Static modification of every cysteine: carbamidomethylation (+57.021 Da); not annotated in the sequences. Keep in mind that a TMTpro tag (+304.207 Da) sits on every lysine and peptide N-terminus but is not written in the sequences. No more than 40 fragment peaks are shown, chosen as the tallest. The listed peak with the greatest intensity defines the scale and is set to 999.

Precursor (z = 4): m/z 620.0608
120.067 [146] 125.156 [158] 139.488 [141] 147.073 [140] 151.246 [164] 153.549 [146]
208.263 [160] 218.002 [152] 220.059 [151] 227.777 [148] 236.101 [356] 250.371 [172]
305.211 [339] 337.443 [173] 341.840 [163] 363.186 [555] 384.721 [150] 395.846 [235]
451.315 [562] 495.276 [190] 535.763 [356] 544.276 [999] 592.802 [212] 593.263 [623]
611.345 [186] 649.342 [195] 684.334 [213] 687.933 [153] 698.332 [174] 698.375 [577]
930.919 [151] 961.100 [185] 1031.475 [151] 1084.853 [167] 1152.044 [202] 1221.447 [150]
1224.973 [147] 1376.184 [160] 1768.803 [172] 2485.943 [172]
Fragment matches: 544.276 b7-H3PO4++, 593.263 b7++, 698.375 y3, 451.315 y1, 305.211 cleaved tag, 395.846 b7+++, 592.802 b8-H3PO4++, 649.342 b9-H3PO4++, 611.345 y2, 698.332 b9++
Possible identities:
#1 RNS(+79.97)RDGDPLPSSLSCK (prob. 0.90)
Elemental formula: C87[13C]14H172N27[15N]4O36PS
Calculated mass: 2476.2391 Da
Matched intensity: 42%
Cleavages seen: 5 of 15
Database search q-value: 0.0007
Protein's organism: Homo sapiens

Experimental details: Source species: Homo sapiens. Proteins were cut into peptides with trypsin. Spectra were acquired by HCD fragmentation; the instrument was Q Exactive.